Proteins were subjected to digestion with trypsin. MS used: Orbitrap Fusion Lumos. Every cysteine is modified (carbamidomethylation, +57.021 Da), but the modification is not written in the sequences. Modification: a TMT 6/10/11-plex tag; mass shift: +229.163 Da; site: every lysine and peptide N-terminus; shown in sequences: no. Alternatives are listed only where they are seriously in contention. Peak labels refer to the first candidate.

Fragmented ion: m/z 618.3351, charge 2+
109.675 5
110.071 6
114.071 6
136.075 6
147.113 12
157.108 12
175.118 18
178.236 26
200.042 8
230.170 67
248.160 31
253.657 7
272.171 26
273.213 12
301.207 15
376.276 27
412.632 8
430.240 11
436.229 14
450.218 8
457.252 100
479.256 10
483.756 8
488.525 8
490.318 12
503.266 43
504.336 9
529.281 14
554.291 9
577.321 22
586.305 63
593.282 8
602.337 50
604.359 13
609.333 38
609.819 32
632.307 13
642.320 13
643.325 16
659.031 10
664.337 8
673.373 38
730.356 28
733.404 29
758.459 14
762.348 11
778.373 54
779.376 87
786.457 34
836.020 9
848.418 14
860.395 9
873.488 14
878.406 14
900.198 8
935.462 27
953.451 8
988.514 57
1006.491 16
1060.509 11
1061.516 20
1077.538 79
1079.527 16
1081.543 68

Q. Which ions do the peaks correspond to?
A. intact tag = 230.170, a1 = 273.213, b1 = 301.207, y1 = 376.276, y2 = 490.318, b3 = 503.266, y3 = 604.359, precursor-H2O++ = 609.333, precursor-NH3++ = 609.819, b4 = 632.307, y4 = 733.404, b6 = 860.395, y6 = 935.462

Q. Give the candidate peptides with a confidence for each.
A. ASDENNK [99%]